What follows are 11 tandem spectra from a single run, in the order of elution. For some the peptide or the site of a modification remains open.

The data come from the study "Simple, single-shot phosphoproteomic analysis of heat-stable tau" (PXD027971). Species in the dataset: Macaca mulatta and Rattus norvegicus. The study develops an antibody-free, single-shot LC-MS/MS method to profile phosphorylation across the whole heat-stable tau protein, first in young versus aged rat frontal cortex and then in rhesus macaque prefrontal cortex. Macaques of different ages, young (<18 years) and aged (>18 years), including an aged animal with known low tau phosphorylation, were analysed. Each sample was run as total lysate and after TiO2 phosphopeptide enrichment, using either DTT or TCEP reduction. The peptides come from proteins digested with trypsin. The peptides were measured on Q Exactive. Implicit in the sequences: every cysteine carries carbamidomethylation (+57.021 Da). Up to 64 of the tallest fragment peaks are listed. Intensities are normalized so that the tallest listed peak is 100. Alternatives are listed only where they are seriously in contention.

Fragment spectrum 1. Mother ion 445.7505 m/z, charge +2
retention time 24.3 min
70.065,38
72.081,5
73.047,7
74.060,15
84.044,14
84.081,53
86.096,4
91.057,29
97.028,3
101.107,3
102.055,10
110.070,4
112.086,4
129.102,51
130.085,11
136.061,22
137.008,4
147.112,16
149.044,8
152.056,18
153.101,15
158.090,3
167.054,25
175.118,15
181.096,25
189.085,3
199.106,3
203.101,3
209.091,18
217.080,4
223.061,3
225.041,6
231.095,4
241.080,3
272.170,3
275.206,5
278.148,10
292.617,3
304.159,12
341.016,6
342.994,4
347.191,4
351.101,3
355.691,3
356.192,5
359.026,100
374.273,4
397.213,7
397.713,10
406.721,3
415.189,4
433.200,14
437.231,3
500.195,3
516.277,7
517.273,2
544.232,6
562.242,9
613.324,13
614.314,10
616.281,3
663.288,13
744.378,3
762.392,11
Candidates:
* KSADDVKK, 0.90
Calculated monoisotopic mass: 889.4869 Da
Matched intensity: 24%
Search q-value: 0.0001
Explained peaks:
84.081  K-NH3 immonium
129.102  y1-H2O+
147.112  y1+
130.085  y1-NH3+
762.392  y7+
72.081  V immonium
275.206  y2+
374.273  y3+
616.281  b6+
101.107  a1+
500.195  b5-NH3+
437.231  precursor-NH3++
199.106  b2-NH3+
744.378  b7+

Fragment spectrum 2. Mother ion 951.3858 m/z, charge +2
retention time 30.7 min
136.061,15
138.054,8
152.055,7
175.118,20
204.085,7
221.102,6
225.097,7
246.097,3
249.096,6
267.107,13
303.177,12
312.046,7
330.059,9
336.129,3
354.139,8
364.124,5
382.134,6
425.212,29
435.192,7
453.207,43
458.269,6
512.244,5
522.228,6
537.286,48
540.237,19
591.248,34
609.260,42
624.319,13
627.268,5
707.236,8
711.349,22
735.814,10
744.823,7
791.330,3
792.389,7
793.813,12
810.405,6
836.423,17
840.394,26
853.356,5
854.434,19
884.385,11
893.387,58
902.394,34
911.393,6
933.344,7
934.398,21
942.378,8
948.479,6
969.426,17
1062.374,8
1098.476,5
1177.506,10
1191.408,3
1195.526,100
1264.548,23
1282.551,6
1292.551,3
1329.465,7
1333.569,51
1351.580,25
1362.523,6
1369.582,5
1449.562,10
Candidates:
* VSEHSS[Phospho]PEEESSPHQR, 0.99
Calculated monoisotopic mass: 1900.7589 Da
Matched intensity: 62%
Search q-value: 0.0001
Protein's organism: Rattus norvegicus
Explained peaks:
1195.526  y10+
537.286  y4+
453.207  b4+
609.260  b6-H3PO4+
902.394  precursor-H3PO4++
425.212  a4+
840.394  y7+
1351.580  y12-H3PO4+
1264.548  y11-H3PO4+
711.349  y6+
175.118  y1+
540.237  b5+
969.426  y8+
267.107  internal EH
624.319  y5+
303.177  y2+
793.813  y13++
1449.562  y12+
1177.506  y10-H2O+
354.139  internal SEH
942.378  precursor-H2O++
707.236  b6+
1062.374  b9+
225.097  internal HS
744.823  y13-H3PO4++
435.192  b4-H2O+
249.096  internal EH-H2O
522.228  b5-H2O+
1362.523  y11+
1098.476  y9+
512.244  a5+
1191.408  b10+
336.129  internal SEH-H2O

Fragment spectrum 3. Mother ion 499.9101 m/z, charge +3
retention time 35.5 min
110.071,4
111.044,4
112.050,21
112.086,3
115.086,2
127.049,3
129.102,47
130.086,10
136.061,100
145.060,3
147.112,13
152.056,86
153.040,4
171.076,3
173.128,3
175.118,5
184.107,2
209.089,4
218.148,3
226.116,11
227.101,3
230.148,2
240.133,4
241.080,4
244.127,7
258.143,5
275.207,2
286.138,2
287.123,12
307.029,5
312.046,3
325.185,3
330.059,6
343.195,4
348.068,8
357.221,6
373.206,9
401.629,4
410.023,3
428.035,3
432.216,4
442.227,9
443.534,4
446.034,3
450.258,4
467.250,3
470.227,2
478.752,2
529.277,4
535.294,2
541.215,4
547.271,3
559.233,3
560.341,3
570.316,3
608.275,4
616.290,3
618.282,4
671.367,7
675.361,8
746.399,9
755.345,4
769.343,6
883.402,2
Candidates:
* DKVTDGITKS[Phospho]PEK, 0.98
Calculated monoisotopic mass: 1496.7124 Da
Matched intensity: 29%
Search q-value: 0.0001
Protein's organism: Rattus norvegicus
Explained peaks:
129.102  y1-H2O+
147.112  y1+
226.116  b2-H2O+
130.086  y1-NH3+
442.227  y4-H3PO4+
373.206  y3+
671.367  y6-H3PO4+
244.127  b2+
769.343  y6+
258.143  y2-H2O+
343.195  b3+
529.277  y10-H3PO4++
467.250  precursor-H3PO4+++
227.101  b2-NH3+
616.290  b6+
570.316  y5-H3PO4+
325.185  b3-H2O+
470.227  y8++
478.752  y9-H3PO4++

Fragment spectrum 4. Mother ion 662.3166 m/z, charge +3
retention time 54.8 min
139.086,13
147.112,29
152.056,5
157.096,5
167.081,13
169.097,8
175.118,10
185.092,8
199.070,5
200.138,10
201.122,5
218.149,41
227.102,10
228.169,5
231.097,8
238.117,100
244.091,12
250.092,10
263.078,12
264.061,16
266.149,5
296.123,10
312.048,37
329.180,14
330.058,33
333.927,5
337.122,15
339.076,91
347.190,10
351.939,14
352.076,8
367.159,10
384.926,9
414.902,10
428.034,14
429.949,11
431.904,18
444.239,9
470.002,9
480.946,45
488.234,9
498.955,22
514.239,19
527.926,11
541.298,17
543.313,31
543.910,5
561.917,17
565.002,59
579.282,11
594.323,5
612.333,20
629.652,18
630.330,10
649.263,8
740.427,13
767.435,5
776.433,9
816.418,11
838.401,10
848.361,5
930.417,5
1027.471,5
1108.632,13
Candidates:
* S[Phospho]PAEVKSPATVKS[Phospho]PVEAK, 0.98
Calculated monoisotopic mass: 1983.9319 Da
Matched intensity: 36%
Protein's organism: Rattus norvegicus
Explained peaks:
238.117  b3-H3PO4+
218.149  y2+
543.313  y5+
147.112  y1+
612.333  y6-H3PO4+
629.652  precursor-H3PO4+++
329.180  y3-H2O+
167.081  b2-H3PO4+
1108.632  y11-H3PO4+
740.427  y7-H3PO4+
816.418  y15-H2O++
838.401  y7+
367.159  b4-H3PO4+
347.190  y3+
200.138  y2-H2O+
444.239  internal EVKS
776.433  y15-H3PO4++
594.323  b6-H3PO4+
201.122  y2-NH3+

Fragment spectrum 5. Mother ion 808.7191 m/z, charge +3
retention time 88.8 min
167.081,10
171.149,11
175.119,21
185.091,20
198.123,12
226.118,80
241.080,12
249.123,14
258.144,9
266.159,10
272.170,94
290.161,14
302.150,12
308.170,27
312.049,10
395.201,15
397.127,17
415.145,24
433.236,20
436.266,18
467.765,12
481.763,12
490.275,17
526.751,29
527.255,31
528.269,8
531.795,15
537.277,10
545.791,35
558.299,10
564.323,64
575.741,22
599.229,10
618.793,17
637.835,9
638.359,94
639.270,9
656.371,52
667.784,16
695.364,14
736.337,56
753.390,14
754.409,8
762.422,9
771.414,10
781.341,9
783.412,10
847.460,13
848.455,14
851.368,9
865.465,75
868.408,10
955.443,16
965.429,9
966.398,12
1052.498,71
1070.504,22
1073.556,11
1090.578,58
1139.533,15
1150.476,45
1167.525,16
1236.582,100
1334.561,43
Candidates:
* GLHKQPGFPQPSPSDDPSLS[Phospho]PR, 0.90
* GLHKQPGFPQPSPSDDPS[Phospho]LSPR, 0.10
Positional isomers that this scan does not fully resolve.
Calculated monoisotopic mass: 2423.1271 Da
Matched intensity: 79%
Protein's organism: Rattus norvegicus
Explained peaks (best match):
1236.582  y12-H3PO4+
272.170  y2+
638.359  y6-H3PO4+
226.118  internal QP
865.465  b8+
1052.498  y10-H3PO4+
564.323  b5+
1090.578  b10+
736.337  y6+
1150.476  y10+
1334.561  y12+
545.791  b10++
527.255  y10-H3PO4++ 13C
526.751  y10-H3PO4++
308.170  b3+
415.145  internal PSDD
575.741  y10++
175.119  y1+
433.236  b8++
185.091  internal PS
436.266  b4+
618.793  y12-H3PO4++
955.443  y9-H3PO4+
667.784  y12++
1139.533  y11-H3PO4+
290.161  b3-H2O+
753.390  y7-H3PO4+
847.460  b8-H2O+
966.398  y8+
198.123  internal QP-CO
302.150  internal PGF
481.763  b9++
1073.556  b10-NH3+
266.159  internal HK
868.408  y8-H3PO4+
599.229  internal PSPSDD
167.081  internal PS-H2O
537.277  b10-NH3++
851.368  y7+
637.835  b12++

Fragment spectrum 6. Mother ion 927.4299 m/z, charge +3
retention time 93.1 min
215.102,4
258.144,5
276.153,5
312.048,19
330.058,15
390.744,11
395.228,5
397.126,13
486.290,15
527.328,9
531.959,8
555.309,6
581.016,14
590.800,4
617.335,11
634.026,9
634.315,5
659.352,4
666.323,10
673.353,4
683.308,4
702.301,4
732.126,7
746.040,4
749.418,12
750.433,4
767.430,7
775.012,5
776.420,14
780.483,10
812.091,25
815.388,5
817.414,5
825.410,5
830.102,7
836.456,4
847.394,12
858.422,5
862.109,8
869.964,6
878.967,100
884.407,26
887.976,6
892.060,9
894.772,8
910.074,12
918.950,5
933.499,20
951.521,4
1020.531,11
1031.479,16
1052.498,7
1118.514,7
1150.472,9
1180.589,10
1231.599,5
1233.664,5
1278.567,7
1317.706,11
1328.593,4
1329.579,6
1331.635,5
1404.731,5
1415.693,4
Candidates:
* DVSDERLS[Phospho]PAKSPSLSPSPPS[Phospho]PIEK, 0.95
Calculated monoisotopic mass: 2779.2718 Da
Matched intensity: 37%
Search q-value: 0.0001
Protein's organism: Rattus norvegicus
Explained peaks:
884.407  b8-H3PO4+
933.499  y9-H3PO4+
1031.479  y9+
486.290  y4+
847.394  y7+
749.418  y7-H3PO4+
1020.531  y10-H3PO4+
1317.706  y13-H3PO4+
1180.589  b11-H3PO4+
1150.472  b10+
894.772  precursor-H3PO4+++
1052.498  b10-H3PO4+
1118.514  y10+
1278.567  b11+
555.309  y5-H3PO4+
815.388  b7+
1231.599  y11+
1404.731  y14-H3PO4+
258.144  y2-H2O+
634.315  b12-H3PO4++
276.153  y2+
836.456  y8-H3PO4+
659.352  y13-H3PO4++
702.301  b6+
1415.693  y13+
215.102  b2+
590.800  b11-H3PO4++
683.308  b12++

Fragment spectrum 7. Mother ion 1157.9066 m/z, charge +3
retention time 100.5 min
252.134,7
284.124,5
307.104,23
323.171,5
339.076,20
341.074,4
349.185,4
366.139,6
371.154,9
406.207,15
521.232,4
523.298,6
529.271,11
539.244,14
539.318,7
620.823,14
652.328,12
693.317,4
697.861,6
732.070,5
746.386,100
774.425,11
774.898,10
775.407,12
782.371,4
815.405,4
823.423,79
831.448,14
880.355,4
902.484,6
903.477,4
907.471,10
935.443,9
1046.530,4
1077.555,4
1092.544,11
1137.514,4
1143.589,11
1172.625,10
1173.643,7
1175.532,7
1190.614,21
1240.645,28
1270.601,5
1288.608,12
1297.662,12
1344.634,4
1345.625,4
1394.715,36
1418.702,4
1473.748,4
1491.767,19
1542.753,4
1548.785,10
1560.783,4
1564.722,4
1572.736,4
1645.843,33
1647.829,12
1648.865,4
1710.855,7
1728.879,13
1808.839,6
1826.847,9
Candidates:
* EKVVT[Phospho]PPAASDIPADSPAPGPPGPPGSAGPPGPPGPR, 0.80
* EKVVTPPAAS[Phospho]DIPADSPAPGPPGPPGSAGPPGPPGPR, 0.10
Positional isomers that this scan does not fully resolve.
Explained peaks (best match):
746.386  y17++
823.423  y19++
1394.715  y16+
1645.843  y19+
1240.645  y14+
1491.767  y17+
406.207  internal PGPPG
620.823  y14++
831.448  y9+
539.244  internal PPAASD
1728.879  b18-H3PO4+
1288.608  b12+
775.407  y18++ 13C
1297.662  y15+
1143.589  y13+
1092.544  y25++
774.425  y8+
907.471  y21++
774.898  y18++
1548.785  y18+
371.154  internal PADS
1826.847  b18+
539.318  b5-H3PO4+
1175.532  b11+
252.134  internal PGP
1808.839  b18-H2O+
902.484  y10+
523.298  y5+
697.861  y16++
1270.601  b12-H2O+
284.124  internal PAD
323.171  internal PAPG
1077.555  b11-H3PO4+
349.185  internal PGPP
1046.530  y12+
1473.748  b15-H3PO4+
1560.783  b16-H3PO4+

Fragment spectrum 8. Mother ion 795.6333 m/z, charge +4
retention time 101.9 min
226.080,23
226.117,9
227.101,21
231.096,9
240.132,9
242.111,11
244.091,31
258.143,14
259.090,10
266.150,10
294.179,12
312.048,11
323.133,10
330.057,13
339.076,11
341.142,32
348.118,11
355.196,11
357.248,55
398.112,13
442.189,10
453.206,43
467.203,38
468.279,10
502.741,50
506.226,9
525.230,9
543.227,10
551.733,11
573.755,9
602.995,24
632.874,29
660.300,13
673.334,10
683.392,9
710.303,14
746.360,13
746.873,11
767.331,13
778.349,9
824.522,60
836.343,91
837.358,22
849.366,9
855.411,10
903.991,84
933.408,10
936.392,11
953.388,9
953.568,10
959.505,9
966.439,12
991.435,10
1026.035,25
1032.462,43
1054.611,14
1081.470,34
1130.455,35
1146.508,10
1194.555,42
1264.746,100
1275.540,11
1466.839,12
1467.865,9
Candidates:
* ITNHEDGS[Phospho]PVNEPNETTPLTEPEKLPLK, 0.99
Calculated monoisotopic mass: 3178.5071 Da
Matched intensity: 64%
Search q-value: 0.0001
Explained peaks:
1264.746  y11+
836.343  b8-H3PO4+
903.991  y16++
824.522  y7+
357.248  y3+
1032.462  b10-H3PO4+
467.203  b9-H3PO4++
1130.455  b10+
341.142  internal NEP
244.091  internal NE
632.874  y11++
602.995  y16+++
226.080  internal NE-H2O
227.101  internal EP
258.143  internal EK
710.303  b6+
1054.611  y9+
767.331  b7+
1466.839  y13+
1275.540  b12-H3PO4+
355.196  internal PEK
933.408  b9-H3PO4+
468.279  y8-H2O++
953.568  y8+
442.189  internal PNET
1146.508  b11-H3PO4+
323.133  internal NEP-H2O
231.096  internal ET
959.505  y17-H2O++
683.392  y12++
573.755  b11-H3PO4++
240.132  internal EK-H2O

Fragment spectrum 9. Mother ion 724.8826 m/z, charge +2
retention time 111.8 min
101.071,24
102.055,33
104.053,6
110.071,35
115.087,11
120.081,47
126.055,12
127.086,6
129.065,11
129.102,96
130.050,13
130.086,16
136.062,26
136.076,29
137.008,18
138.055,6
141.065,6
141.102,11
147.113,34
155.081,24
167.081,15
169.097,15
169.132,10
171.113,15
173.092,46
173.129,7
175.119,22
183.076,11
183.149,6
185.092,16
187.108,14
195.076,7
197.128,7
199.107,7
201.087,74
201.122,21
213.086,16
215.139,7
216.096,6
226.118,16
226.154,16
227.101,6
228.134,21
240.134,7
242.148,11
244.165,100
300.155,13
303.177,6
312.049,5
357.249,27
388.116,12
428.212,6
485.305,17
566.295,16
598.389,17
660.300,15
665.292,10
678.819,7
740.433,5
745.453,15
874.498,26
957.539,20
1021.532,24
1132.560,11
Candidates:
* AEVQM[Oxidation]EFIQLPK, 0.90
Calculated monoisotopic mass: 1447.7381 Da
Matched intensity: 60%
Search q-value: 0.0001
Protein's organism: Rattus norvegicus
Explained peaks:
244.165  y2+
129.102  y1-H2O+
201.087  b2+
120.081  F immonium
173.092  a2+
147.113  y1+
102.055  E immonium
357.249  y3+
874.498  y7+
1021.532  y8+
101.071  Q immonium
228.134  internal VQ
957.539  y8-CH4SO+
485.305  y4+
598.389  y5+
566.295  y9-H2O++
130.086  y1-NH3+
226.154  y2-H2O+
745.453  y6+
300.155  b3+
242.148  internal IQ
1132.560  y9-NH3+
183.076  b2-H2O+
428.212  b4+
104.053  M immonium

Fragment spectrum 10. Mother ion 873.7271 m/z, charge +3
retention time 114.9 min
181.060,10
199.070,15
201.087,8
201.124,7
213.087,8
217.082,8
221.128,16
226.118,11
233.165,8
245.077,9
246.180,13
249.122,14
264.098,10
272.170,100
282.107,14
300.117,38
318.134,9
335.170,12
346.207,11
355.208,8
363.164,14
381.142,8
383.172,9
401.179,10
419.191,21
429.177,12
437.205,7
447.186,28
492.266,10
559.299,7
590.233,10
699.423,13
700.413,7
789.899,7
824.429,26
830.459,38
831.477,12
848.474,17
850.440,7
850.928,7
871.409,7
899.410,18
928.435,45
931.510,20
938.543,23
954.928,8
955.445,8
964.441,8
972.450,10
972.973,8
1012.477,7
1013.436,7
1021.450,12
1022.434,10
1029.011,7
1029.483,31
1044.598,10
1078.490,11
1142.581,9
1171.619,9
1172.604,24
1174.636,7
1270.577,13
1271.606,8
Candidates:
* ESTFLDEGPDEQEITPLQHT[Phospho]PR, 0.99
Calculated monoisotopic mass: 2618.1538 Da
Matched intensity: 54%
Explained peaks:
272.170  y2+
928.435  y7+
300.117  b3-H2O+
830.459  y7-H3PO4+
1029.483  y8+
447.186  b4-H2O+
931.510  y8-H3PO4+
899.410  y15++
221.128  internal TF-CO
199.070  b2-H2O+
249.122  internal TF
1021.450  y17++
1044.598  y9-H3PO4+
492.266  y4-H3PO4+
590.233  y4+
972.450  y17-H3PO4++
245.077  internal DE
1142.581  y9+
318.134  b3+
217.082  b2+
355.208  y3-H3PO4+
1271.606  y10+
213.087  internal PD
954.928  y16-H2O++
1012.477  y8-NH3+
1029.011  y18-H3PO4++

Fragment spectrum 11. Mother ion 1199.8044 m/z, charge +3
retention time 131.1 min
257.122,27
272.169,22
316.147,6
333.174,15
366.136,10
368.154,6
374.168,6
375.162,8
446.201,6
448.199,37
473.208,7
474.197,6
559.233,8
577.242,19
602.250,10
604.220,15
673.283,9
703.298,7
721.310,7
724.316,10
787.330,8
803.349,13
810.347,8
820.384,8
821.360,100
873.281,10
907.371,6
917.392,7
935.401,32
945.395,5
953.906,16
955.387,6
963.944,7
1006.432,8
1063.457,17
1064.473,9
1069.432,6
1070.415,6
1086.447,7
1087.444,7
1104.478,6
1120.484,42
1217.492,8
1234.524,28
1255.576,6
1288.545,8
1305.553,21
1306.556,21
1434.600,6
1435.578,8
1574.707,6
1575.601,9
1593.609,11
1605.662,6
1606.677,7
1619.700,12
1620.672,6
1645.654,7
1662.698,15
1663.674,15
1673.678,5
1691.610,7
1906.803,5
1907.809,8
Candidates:
* GQAYATEWS[Phospho]DDESGNPFGGNEANGGANPFEDDAK, 0.50
* GQAYATEWSDDES[Phospho]GNPFGGNEANGGANPFEDDAK, 0.50
Positional isomers that this scan does not fully resolve.
Protein's organism: Rattus norvegicus
Explained peaks (best match):
821.360  y7+
1120.484  y11+
448.199  y4+
935.401  y8+
1234.524  y12+
257.122  b3+
1306.556  y13+ 13C
1305.553  y13+
577.242  y5+
1063.457  y10+
953.906  y19++
604.220  internal PFEDD
333.174  y3+
1662.698  y17+
602.250  internal PFGGNE
1006.432  y9+
1217.492  y12-NH3+
559.233  y5-H2O+
1907.809  y19+ 13C
473.208  b5-H2O+
1645.654  y17-NH3+
1606.677  y16+ 13C
703.298  b7-H2O+
917.392  y8-H2O+
721.310  b7+
1434.600  y14+
474.197  b5-NH3+
374.168  internal PFE
1605.662  y16+
316.147  y3-NH3+
1906.803  y19+
945.395  y19-NH3++